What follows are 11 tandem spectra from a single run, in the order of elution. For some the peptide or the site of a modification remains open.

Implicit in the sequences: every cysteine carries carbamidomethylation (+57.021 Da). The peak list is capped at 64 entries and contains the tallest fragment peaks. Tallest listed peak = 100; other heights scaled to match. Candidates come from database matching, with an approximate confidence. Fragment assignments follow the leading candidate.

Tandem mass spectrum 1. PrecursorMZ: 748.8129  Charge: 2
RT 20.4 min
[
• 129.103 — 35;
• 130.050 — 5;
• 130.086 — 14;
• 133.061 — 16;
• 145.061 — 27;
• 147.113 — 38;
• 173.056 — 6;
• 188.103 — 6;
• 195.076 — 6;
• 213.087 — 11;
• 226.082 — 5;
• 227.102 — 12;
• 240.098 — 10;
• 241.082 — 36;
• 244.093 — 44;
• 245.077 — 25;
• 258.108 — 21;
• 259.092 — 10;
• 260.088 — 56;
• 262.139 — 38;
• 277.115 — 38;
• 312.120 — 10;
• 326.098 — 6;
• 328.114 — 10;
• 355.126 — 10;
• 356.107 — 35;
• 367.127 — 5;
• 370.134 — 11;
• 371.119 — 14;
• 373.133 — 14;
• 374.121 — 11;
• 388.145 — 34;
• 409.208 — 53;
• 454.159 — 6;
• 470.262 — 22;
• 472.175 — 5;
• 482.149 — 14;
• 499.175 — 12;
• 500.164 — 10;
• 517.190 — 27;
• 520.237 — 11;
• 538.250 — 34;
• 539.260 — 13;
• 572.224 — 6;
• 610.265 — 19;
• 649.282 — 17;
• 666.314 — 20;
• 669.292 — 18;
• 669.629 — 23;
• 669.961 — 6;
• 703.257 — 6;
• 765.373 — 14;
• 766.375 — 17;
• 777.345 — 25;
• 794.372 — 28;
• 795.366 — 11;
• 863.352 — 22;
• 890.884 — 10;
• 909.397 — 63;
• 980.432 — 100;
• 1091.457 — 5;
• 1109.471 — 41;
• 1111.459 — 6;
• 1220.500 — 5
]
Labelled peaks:
129.103: y1-H2O
130.086: y1-NH3
145.061: b2
147.113: y1
173.056: GD internal
240.098: QE-H2O internal
244.093: DQ internal
258.108: QE internal
260.088: b3
262.139: y2
355.126: DQE-H2O internal
370.134: b4-H2O
371.119: b4-NH3
373.133: DQE internal
388.145: b4
409.208: y3
499.175: b5-H2O
500.164: b5-NH3
517.190: b5
520.237: y4-H2O
538.250: y4
610.265: y10-H2O^2+
649.282: y5-NH3
666.314: y5
703.257: b7
777.345: y6-NH3
794.372: y6
909.397: y7
980.432: y8
1091.457: y9-H2O
1109.471: y9
1220.500: y10-NH3
Candidates, best first:
- SGDQEADQQEFDK - 99%
Mods: none
Precursor error: +3.3 ppm
Taxon: Homo sapiens

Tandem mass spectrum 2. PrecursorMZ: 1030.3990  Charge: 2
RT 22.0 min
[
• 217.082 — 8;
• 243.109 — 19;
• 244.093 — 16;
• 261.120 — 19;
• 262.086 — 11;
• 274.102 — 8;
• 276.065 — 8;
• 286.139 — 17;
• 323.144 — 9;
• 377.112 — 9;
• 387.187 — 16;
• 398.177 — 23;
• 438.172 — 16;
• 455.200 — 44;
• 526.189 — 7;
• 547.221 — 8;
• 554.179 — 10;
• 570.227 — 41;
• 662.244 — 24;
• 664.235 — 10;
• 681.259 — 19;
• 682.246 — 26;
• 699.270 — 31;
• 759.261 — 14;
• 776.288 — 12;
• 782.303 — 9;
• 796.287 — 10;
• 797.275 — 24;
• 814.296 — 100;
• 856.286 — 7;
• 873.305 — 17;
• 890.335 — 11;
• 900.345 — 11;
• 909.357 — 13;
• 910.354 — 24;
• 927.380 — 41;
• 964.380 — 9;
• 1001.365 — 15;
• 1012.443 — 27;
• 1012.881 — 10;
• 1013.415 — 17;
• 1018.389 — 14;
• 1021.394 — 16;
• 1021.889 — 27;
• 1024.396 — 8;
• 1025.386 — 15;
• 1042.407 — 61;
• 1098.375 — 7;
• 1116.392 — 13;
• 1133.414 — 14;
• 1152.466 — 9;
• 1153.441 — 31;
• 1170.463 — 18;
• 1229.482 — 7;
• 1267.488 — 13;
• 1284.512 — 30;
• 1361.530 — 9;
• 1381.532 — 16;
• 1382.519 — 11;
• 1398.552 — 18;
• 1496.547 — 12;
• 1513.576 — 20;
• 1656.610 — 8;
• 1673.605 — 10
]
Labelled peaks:
217.082: DT internal
243.109: y2-H2O
244.093: y2-NH3
261.120: y2
262.086: TC internal
274.102: GDT internal
276.065: CD internal
286.139: b3
323.144: GHQ internal
377.112: DTC internal
387.187: b4
398.177: y3
438.172: y4-NH3
455.200: y4
547.221: b5
570.227: y5
662.244: b6
681.259: y6-H2O
682.246: y6-NH3
699.270: y6
759.261: b7-NH3
776.288: b7
796.287: y7-H2O
797.275: y7-NH3
814.296: y7
873.305: b8-NH3
890.335: b8
900.345: b16^2+
910.354: y8-NH3
927.380: y8
964.380: b17^2+
1001.365: b9-NH3
1018.389: b9
1021.394: prec-H2O^2+
1021.889: prec-NH3^2+
1024.396: y9-H2O
1025.386: y9-NH3
1042.407: y9
1116.392: b10-NH3
1133.414: b10
1152.466: y10-H2O
1153.441: y10-NH3
1170.463: y10
1229.482: b11-NH3
1267.488: y11-NH3
1284.512: y11
1361.530: b12
1381.532: y12-NH3
1398.552: y12
1496.547: y13-NH3
1513.576: y13
1673.605: y14
Candidates, best first:
- IGDTCDNNQDIDEDGHQN - 99%
Mods: only the fixed ones
Precursor error: +0.7 ppm
Taxon: Homo sapiens

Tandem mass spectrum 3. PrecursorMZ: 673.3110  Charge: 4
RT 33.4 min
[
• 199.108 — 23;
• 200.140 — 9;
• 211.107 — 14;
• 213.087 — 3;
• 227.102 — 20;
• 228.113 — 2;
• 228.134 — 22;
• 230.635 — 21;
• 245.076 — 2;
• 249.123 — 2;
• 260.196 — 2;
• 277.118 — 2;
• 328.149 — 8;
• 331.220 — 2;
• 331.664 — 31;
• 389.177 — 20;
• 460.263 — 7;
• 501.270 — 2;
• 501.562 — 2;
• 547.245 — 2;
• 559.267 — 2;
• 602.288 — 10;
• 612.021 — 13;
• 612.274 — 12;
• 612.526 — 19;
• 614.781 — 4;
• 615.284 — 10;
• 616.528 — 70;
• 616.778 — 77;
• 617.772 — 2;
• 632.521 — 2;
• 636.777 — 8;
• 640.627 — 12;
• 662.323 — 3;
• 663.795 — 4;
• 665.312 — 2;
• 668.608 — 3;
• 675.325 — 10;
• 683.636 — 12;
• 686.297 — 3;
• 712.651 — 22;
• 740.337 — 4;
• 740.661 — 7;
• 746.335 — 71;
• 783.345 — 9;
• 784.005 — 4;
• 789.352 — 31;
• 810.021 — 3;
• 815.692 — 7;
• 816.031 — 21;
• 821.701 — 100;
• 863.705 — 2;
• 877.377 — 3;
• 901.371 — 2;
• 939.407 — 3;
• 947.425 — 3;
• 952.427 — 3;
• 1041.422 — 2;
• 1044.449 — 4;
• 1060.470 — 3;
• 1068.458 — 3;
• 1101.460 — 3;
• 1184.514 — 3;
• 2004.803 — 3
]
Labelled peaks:
199.108: PE-CO internal
200.140: a2
211.107: b2-NH3
227.102: PE internal
228.134: b2
230.635: y3^2+
245.076: ED internal
328.149: PET internal
331.220: y2
331.664: y5^2+
389.177: y6^2+
460.263: y3
559.267: y14^3+
602.288: y15^3+
616.528: y21^4+
616.778: y21^4+ M+1
640.627: y16^3+
662.323: y5
683.636: y17^3+
712.651: y18^3+
746.335: y19^3+
789.352: y20^3+
821.701: y21^3+
Candidates, best first:
- LNPETSEDENDRVVVTDDSDERR - 99%
Mods: none
Precursor error: +3.2 ppm
Taxon: Homo sapiens

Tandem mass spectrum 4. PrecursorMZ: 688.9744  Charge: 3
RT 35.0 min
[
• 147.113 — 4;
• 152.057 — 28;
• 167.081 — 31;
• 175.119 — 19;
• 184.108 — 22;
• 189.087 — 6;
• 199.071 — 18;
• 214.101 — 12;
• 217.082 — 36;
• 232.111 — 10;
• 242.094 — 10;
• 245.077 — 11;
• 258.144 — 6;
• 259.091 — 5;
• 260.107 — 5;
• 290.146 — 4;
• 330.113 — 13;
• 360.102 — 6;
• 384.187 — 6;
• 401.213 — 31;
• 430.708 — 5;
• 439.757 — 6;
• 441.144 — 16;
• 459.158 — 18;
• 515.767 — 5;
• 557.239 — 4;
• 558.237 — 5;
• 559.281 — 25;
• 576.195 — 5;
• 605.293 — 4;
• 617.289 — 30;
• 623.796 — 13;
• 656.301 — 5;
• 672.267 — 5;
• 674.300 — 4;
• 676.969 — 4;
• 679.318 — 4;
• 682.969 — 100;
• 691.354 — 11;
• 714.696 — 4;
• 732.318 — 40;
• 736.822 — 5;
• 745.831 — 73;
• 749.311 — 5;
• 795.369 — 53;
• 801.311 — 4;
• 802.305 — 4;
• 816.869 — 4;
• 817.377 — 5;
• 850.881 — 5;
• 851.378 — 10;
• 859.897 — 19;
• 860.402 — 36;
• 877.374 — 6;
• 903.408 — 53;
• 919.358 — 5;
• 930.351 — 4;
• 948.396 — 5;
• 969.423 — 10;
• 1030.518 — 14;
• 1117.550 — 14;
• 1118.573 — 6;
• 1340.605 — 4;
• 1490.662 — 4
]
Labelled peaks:
175.119: y1
189.087: SE-CO internal
199.071: SE-H2O internal
217.082: SE internal
232.111: a2
242.094: b2-H2O
245.077: DE internal
258.144: SGL internal
259.091: EE internal
260.107: b2
330.113: b3-NH3
384.187: y3-NH3
401.213: y3
430.708: y7^2+
459.158: b4-NH3
515.767: y9^2+
557.239: b5-H2O
559.281: y10^2+
617.289: y5
623.796: y11^2+
672.267: b6-H2O
679.318: y12-H2O^2+
682.969: prec-H2O^3+
732.318: y6
736.822: y13-H2O^2+
745.831: y13^2+
795.369: y14^2+
801.311: b7-H2O
850.881: y15-H2O^2+
851.378: y15-NH3^2+
859.897: y15^2+
860.402: y7
903.408: y16^2+
930.351: b8-H2O
1030.518: y9
1117.550: y10
1490.662: y13
Candidates, best first:
- QMSEVDEESGLKDSEPER - 99%
Mods: none
Precursor error: +2.9 ppm
Taxon: Homo sapiens

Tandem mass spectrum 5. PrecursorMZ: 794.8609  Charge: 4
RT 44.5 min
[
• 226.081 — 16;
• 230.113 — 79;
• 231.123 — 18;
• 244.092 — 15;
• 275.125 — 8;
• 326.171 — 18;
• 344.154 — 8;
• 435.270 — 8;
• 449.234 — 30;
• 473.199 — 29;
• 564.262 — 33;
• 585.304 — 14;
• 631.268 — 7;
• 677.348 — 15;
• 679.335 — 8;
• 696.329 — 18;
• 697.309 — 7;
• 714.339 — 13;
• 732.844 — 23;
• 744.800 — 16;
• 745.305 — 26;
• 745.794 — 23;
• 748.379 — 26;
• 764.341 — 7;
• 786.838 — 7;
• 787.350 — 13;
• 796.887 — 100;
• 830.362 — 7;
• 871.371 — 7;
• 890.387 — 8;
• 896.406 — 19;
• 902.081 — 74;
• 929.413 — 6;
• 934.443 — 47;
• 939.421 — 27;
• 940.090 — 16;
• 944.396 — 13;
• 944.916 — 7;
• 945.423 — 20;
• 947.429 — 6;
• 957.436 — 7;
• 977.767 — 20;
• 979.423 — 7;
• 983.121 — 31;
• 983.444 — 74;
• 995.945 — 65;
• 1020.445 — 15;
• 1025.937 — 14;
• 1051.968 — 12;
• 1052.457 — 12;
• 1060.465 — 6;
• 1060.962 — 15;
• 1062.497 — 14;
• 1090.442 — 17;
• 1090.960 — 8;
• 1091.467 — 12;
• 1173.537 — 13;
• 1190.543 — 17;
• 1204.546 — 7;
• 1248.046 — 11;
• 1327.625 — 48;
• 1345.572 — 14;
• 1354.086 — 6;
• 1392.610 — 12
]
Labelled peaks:
226.081: NE-H2O internal
230.113: b2
244.092: NE internal
326.171: PLD internal
344.154: b3
449.234: y4
473.199: b4
564.262: y5
585.304: PLDMK internal
677.348: y6
748.379: y7
764.341: b13^2+
902.081: y24^3+
929.413: b8
934.443: y9
947.429: y17^2+
983.121: y26^3+
995.945: y18^2+
1051.968: y19-NH3^2+
1060.465: y19^2+
1060.962: y19^2+ M+1
1062.497: y10
1173.537: y11-NH3
1190.543: y11
1392.610: y13
Candidates, best first:
- TQNEPLDMKEPDEEKSDQQGEALDSSQK - 99%
Mods: none
Precursor error: +1.4 ppm
Taxon: Homo sapiens

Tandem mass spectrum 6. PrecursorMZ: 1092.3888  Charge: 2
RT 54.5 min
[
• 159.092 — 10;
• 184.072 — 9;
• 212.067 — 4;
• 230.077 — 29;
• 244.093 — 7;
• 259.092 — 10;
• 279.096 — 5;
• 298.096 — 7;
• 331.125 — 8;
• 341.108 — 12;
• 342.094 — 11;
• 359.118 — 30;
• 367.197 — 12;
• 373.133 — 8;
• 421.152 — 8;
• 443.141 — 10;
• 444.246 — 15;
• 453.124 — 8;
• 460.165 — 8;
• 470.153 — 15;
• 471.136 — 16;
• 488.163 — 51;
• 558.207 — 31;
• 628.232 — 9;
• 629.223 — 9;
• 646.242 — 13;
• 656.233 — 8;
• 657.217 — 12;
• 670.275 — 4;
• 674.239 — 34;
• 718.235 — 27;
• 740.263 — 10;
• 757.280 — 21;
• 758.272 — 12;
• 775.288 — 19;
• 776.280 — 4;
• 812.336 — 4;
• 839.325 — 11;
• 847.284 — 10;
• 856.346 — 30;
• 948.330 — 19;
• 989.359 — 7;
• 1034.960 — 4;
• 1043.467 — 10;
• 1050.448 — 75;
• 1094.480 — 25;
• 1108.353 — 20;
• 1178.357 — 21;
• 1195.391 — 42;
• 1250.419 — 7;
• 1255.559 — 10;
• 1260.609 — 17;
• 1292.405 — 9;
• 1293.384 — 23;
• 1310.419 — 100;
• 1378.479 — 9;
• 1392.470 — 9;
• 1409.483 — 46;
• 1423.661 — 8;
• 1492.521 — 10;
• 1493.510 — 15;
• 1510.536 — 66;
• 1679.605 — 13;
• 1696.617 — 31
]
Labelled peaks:
159.092: immonium W
212.067: b2-H2O
230.077: b2
244.093: y2-NH3
259.092: EE internal
298.096: CH internal
331.125: a3
341.108: b3-H2O
342.094: b3-NH3
359.118: b3
421.152: y3
460.165: a4
470.153: b4-H2O
471.136: b4-NH3
488.163: b4
558.207: y4
646.242: a5
656.233: b5-H2O
657.217: b5-NH3
674.239: b5
718.235: y5
757.280: b6-H2O
775.288: b6
847.284: y6
856.346: b7-H2O
948.330: y7
1108.353: y8
1178.357: y9-NH3
1195.391: y9
1292.405: y10-H2O
1293.384: y10-NH3
1310.419: y10
1392.470: y11-NH3
1409.483: y11
1492.521: y12-H2O
1493.510: y12-NH3
1510.536: y12
1679.605: y13-NH3
1696.617: y13
Candidates, best first:
- NN[+0.9840]EEWTVDSCTECHCQN - 65%
- N[+0.9840]NEEWTVDSCTECHCQN - 35%
Too few site-determining ions to place the modification firmly.
Taxon: Homo sapiens

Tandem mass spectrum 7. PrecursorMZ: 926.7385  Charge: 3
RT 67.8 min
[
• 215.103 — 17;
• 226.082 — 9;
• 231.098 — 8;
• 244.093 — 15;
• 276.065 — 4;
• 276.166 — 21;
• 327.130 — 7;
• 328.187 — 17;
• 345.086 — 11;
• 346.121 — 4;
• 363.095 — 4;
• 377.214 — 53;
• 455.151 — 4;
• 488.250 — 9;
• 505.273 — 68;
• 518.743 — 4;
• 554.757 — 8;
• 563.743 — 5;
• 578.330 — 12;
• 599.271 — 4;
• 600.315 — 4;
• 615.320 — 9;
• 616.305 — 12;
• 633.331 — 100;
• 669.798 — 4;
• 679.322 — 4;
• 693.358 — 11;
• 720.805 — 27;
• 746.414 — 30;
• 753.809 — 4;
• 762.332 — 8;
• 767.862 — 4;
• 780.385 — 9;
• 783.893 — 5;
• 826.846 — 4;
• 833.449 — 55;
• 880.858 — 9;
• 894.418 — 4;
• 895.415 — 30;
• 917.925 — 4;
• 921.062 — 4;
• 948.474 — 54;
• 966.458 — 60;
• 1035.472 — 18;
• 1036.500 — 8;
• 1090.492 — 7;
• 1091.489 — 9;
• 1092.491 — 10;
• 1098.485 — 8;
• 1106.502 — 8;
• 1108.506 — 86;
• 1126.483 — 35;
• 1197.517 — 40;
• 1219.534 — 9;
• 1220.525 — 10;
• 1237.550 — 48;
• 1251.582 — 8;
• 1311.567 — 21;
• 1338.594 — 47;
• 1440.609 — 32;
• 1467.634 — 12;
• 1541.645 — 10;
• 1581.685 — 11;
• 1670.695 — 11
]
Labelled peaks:
215.103: b2
226.082: NE-H2O internal
231.098: ET internal
244.093: NE internal
276.065: CD internal
276.166: y2
328.187: b3
345.086: CDS-H2O internal
346.121: CAN internal
363.095: CDS internal
377.214: y3
455.151: HDSD internal
488.250: y4-NH3
505.273: y4
554.757: y9^2+
563.743: b10^2+
578.330: b5
599.271: b11^2+
615.320: y5-H2O
616.305: y5-NH3
633.331: y5
669.798: y11^2+
693.358: b6
720.805: b13^2+
746.414: y6
762.332: b14-H2O^2+
780.385: b7
826.846: b15-H2O^2+
833.449: y7
895.415: b8
921.062: prec-NH3^3+
948.474: y8
966.458: b9
1090.492: y9-H2O
1091.489: y9-NH3
1092.491: y9-NH3 M+1
1098.485: a10
1108.506: y9
1126.483: b10
1197.517: b11
1219.534: y10-H2O
1220.525: y10-NH3
1237.550: y10
1311.567: b12
1338.594: y11
1440.609: b13
1467.634: y12
1541.645: b14
1581.685: y13
1670.695: b15
Candidates, best first:
- DVLLHDSDACANETECDSIQQTTR - 99%
Mods: only the fixed ones
Precursor error: +2.5 ppm
Taxon: Homo sapiens

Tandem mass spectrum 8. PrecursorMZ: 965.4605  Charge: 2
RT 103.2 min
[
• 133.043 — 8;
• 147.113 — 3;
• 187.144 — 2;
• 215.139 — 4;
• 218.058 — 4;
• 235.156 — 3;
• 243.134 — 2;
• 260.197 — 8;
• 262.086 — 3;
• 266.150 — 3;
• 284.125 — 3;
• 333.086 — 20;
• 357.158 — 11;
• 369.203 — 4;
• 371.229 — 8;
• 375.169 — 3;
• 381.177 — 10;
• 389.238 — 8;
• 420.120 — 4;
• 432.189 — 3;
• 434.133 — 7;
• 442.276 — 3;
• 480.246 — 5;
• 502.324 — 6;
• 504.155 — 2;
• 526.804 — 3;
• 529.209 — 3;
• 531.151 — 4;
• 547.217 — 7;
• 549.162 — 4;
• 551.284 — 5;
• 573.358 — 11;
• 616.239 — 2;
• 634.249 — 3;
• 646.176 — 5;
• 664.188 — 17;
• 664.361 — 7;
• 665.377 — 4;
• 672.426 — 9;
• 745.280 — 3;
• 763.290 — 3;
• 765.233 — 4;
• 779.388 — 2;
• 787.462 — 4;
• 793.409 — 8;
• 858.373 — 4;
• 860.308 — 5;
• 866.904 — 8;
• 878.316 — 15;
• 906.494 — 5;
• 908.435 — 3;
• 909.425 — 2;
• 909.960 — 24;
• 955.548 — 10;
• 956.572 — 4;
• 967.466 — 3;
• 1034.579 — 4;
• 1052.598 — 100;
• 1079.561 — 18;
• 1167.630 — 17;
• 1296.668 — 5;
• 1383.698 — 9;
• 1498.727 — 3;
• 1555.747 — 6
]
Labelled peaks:
133.043: immonium C(cam)
147.113: y1
187.144: a2
215.139: b2
218.058: CG internal
243.134: IE internal
260.197: y2
262.086: TC internal
266.150: PPA internal
284.125: PAD internal
333.086: CGD internal
357.158: b3-H2O
371.229: y3-H2O
375.169: b3
381.177: DPPA internal
389.238: y3
420.120: CGDS internal
432.189: b4
434.133: TCGD internal
480.246: PPADV internal
502.324: y4
526.804: y10^2+
529.209: b5-H2O
547.217: b5
551.284: PPADVA internal
573.358: y5
616.239: b6-H2O
634.249: b6
672.426: y6
745.280: b7-H2O
763.290: b7
787.462: y7
860.308: b8-H2O
878.316: b8
955.548: y9
1034.579: y10-H2O
1052.598: y10
1167.630: y11
1296.668: y12
1383.698: y13
1498.727: y14
1555.747: y15
Candidates, best first:
- LTCGDSEDPPADVAIELK - 99%
Mods: only the fixed ones
Precursor error: +1.4 ppm
Taxon: Homo sapiens

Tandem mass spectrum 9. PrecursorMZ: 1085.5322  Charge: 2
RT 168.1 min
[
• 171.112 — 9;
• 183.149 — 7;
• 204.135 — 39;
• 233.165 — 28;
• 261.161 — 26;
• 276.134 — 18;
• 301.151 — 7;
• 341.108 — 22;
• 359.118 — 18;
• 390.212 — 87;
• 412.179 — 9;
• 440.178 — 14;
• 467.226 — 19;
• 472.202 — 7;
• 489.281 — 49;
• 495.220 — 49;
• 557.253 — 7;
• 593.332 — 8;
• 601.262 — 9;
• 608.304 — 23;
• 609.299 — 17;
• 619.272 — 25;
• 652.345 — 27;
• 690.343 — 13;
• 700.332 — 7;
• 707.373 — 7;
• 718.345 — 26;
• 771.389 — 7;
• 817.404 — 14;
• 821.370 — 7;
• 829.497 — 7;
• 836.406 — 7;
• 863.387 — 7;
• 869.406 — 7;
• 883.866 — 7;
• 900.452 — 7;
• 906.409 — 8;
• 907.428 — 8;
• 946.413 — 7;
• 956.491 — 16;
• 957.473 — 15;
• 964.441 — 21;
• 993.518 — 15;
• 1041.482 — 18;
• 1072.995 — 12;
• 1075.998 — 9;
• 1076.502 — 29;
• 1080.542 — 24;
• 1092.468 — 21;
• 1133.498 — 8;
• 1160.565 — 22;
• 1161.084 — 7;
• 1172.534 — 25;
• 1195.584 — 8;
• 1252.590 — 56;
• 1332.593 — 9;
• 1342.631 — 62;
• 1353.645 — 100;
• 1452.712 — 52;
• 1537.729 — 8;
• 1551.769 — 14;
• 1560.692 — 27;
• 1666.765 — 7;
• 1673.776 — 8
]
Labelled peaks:
204.135: y2
233.165: a2
261.161: b2
359.118: EGGD internal
390.212: y3
489.281: y4
601.262: b6-H2O
619.272: b6
652.345: y5
690.343: a7
700.332: b7-H2O
718.345: b7
817.404: b8
900.452: b9-H2O
957.473: b10-H2O
993.518: y9
1076.502: prec-H2O^2+
1080.542: y10
1195.584: y11
1252.590: y12
1353.645: y13
1452.712: y14
1551.769: y15
Candidates, best first:
- FLEGGDVVTGDSGGNLYVWGK - 99%
Mods: none
Precursor error: +5.5 ppm
Taxon: Homo sapiens

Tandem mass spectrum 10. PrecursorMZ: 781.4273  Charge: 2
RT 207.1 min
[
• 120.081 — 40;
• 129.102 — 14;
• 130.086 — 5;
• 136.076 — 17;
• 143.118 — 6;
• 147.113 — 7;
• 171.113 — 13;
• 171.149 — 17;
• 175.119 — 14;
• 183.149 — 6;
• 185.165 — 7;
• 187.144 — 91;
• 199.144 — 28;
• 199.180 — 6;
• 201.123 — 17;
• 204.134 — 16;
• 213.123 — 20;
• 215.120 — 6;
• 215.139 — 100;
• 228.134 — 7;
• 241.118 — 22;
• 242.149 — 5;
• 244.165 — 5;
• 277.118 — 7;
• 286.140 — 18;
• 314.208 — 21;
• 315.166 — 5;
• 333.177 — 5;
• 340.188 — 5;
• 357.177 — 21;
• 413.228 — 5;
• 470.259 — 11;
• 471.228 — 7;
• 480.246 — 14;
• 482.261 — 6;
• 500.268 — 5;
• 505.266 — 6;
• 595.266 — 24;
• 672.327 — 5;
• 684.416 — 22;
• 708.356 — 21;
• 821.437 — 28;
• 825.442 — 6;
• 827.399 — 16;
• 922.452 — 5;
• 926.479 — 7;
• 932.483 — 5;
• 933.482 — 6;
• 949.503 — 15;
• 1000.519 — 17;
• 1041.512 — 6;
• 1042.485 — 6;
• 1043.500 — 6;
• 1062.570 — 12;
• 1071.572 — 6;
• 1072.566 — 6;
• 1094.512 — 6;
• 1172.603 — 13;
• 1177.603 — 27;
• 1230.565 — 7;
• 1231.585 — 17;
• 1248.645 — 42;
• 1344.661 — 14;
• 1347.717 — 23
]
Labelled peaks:
120.081: immonium F
129.102: y1-H2O
130.086: y1-NH3
143.118: VA-CO internal
147.113: y1
171.113: VA internal
187.144: a2
204.134: y2
215.139: b2
242.149: LQ internal
277.118: FE internal
286.140: VAD internal
314.208: b3
315.166: y3-H2O
333.177: y3
357.177: DLQ internal
470.259: DLQL internal
480.246: y4
482.261: b5-H2O
500.268: b5
595.266: y5
708.356: y6
821.437: y7
932.483: y8-NH3
933.482: y8-NH3 M+1
949.503: y8
1062.570: y9
1177.603: y10
1248.645: y11
1347.717: y12
Candidates, best first:
- TLVADLQLIDFEGK - 99%
Mods: none
Precursor error: +0.1 ppm
Taxon: Homo sapiens

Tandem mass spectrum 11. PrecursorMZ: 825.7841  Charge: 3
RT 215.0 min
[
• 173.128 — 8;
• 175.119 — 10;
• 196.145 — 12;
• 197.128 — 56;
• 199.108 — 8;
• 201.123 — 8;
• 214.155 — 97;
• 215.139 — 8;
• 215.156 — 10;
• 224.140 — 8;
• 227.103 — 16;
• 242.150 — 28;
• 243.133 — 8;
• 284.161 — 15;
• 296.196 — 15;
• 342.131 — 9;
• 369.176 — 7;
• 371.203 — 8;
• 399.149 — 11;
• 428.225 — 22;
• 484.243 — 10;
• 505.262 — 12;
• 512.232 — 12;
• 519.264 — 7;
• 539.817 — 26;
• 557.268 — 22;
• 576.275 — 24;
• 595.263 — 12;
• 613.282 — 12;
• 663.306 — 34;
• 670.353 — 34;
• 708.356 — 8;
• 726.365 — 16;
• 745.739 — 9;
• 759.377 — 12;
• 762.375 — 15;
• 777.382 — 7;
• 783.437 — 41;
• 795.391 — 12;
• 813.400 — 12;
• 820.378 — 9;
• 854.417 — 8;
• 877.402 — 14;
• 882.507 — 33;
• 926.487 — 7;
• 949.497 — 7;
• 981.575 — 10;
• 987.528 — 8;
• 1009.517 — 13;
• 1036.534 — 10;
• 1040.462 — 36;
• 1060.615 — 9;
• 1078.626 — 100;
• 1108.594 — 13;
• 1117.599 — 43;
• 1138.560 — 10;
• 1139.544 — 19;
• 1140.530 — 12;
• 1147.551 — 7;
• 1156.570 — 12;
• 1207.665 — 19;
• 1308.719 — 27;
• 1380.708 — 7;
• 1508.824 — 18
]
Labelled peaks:
173.128: LS-CO internal
197.128: PV internal
199.108: PE-CO internal
201.123: LS internal
214.155: a2
215.139: LT internal
224.140: b2-H2O
227.103: PE internal
242.150: b2
243.133: LE internal
296.196: PVV internal
342.131: PEN[+0.9840] internal
371.203: y3
399.149: PEN[+0.9840]G internal
428.225: y4
512.232: PEN[+0.9840]GL internal
539.817: y10^2+
557.268: y5
613.282: PEN[+0.9840]GLT internal
670.353: y6
783.437: y7
854.417: b8
882.507: y8
949.497: b9-H2O
981.575: y9
1036.534: b10-H2O
1060.615: y10-H2O
1078.626: y10
1108.594: y21-H2O^2+
1117.599: y21^2+
1207.665: y11
1308.719: y12
1380.708: b13-NH3
1508.824: y14
Candidates, best first:
- QIPEN[+0.9840]GLTLSLTEPVVILEGHSK - 99%
Mods: deamidation on N5
Precursor error: +1.5 ppm
Taxon: Homo sapiens

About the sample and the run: In terms of species, the sample is from Homo sapiens. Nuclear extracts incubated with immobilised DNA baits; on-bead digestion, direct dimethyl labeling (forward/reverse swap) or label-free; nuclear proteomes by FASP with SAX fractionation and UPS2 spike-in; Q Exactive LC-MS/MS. The sample: material: peripheral blood mononuclear cell nuclear extract; treatment: none (nuclear proteome); extract: nuclear extract, FASP digest; method: label-free, SAX fractionation; fraction: SAX pH 3. MS2 fragmentation method: HCD.